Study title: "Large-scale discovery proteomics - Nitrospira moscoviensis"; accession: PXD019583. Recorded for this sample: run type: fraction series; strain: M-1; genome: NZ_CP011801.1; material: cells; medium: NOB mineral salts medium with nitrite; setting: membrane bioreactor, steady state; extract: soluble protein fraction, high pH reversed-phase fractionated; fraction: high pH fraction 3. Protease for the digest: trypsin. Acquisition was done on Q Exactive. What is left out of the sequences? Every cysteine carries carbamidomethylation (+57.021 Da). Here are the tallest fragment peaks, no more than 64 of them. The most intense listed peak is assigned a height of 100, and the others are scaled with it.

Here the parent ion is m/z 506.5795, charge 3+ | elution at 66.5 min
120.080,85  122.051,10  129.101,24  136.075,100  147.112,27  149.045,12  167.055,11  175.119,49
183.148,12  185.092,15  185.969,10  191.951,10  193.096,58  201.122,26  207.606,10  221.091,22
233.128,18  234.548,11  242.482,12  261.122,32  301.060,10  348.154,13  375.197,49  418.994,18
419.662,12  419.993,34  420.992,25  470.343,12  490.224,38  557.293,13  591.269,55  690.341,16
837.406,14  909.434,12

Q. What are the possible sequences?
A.
* GYISPYFVTN[+0.9840]AER [0.99]

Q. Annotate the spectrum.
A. 120.080: imm(F), 136.075: imm(Y), 175.119: y1, 185.092: int. SP, 193.096: a2, 201.122: int. IS, 221.091: b2, 233.128: int. PY-CO, 261.122: int. PY, 348.154: int. SPY, 375.197: y3, 490.224: y4, 591.269: y5, 690.341: y6, 837.406: y7

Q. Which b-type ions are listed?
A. b2.

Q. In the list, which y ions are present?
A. y1, y3, y4, y5, y6 and y7.

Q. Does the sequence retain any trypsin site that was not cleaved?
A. Zero missed sites.